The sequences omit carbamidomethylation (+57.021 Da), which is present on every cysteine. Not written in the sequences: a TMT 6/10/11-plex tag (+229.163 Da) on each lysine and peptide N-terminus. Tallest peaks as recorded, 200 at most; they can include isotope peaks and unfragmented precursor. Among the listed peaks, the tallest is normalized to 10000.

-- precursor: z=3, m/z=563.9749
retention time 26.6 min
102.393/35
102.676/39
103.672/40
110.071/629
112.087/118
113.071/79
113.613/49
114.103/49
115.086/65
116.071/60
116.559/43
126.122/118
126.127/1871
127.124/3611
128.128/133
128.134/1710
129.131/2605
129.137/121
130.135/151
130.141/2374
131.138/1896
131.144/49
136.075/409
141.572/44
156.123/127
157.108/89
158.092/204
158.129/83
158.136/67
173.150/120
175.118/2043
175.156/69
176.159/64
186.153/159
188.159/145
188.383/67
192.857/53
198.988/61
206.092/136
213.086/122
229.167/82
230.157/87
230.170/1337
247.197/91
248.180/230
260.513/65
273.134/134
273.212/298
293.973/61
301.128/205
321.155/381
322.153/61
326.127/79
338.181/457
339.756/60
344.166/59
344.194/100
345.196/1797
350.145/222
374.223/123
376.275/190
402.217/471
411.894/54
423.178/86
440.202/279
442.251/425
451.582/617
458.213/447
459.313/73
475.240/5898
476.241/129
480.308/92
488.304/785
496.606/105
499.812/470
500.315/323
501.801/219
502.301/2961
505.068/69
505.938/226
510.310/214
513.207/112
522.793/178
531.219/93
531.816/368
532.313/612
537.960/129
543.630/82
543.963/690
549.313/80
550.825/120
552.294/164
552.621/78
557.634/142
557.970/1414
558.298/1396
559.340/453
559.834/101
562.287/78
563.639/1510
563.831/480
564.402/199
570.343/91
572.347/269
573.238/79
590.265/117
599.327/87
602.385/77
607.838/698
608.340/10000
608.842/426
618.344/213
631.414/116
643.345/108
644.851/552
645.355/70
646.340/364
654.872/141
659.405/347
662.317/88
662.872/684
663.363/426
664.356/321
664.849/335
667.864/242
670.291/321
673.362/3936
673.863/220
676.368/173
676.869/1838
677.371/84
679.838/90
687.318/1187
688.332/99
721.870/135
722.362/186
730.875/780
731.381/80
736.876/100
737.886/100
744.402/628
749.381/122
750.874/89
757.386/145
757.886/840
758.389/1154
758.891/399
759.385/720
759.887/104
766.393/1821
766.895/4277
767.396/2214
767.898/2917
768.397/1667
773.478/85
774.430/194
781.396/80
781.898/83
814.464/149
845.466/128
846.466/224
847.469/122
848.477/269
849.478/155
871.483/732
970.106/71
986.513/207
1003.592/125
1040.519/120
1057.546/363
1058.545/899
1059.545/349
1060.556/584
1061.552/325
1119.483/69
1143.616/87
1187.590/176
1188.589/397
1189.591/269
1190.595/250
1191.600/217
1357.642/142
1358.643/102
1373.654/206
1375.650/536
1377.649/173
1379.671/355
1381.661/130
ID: DGPFKPDHYR, 0.99
PTMs: only the fixed ones
Calculated mass: 1688.9040 Da
Share of listed intensity explained: 56%
Bonds covered: 8 of 9
Taxon: Felis catus
Measured neutral mass: 1688.903 Da
Residues the ladder does not order: P3-F4
Peak annotations: 110.071 -> imm(H), 112.087 -> imm(R-NH3), 126.122 -> reporter ion, 126.127 -> reporter ion, 127.124 -> reporter ion, 128.128 -> reporter ion, 128.134 -> reporter ion, 129.131 -> reporter ion, 129.137 -> reporter ion, 130.135 -> reporter ion, 130.141 -> reporter ion, 131.138 -> reporter ion, 131.144 -> reporter ion, 136.075 -> imm(Y), 157.108 -> y1-H2O+, 158.092 -> y1-NH3+, 175.118 -> y1+, 213.086 -> internal PD, 230.170 -> cleaved tag, 273.134 -> internal HY-CO, 301.128 -> internal HY, 321.155 -> y2-NH3+, 338.181 -> y2+, 344.166 -> y5++, 345.196 -> b1+, 350.145 -> internal PDH, 374.223 -> a2+, 402.217 -> b2+, 458.213 -> y3-NH3+, 475.240 -> y3+, 476.241 -> y3+ M+1, 502.301 -> b5++, 513.207 -> internal PDHY, 522.793 -> y6++, 550.825 -> b6++, 557.970 -> precursor-H2O+++, 570.343 -> internal KPD, 573.238 -> y4-NH3+, 590.265 -> y4+, 602.385 -> internal PFK, 608.340 -> b7++, 608.842 -> b7++ M+1, 618.344 -> a4+, 644.851 -> y8++, 645.355 -> y8++ M+1, 646.340 -> b4+, 659.405 -> internal GPFK, 664.356 -> y9-H2O++, 664.849 -> y9-NH3++, 667.864 -> b8-H2O++, 670.291 -> y5-NH3+, 673.362 -> y9++, 673.863 -> y9++ M+1, 676.869 -> b8++, 677.371 -> b8++ M+1, 687.318 -> y5+, 814.464 -> internal PFKPD, 1003.592 -> b5+

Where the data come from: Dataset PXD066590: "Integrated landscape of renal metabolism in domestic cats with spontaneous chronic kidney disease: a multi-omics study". Source organism: Felis catus. Conditions of this sample: material: kidney cortex. Protease for the digest: trypsin. Spectrometer: Orbitrap Fusion Lumos.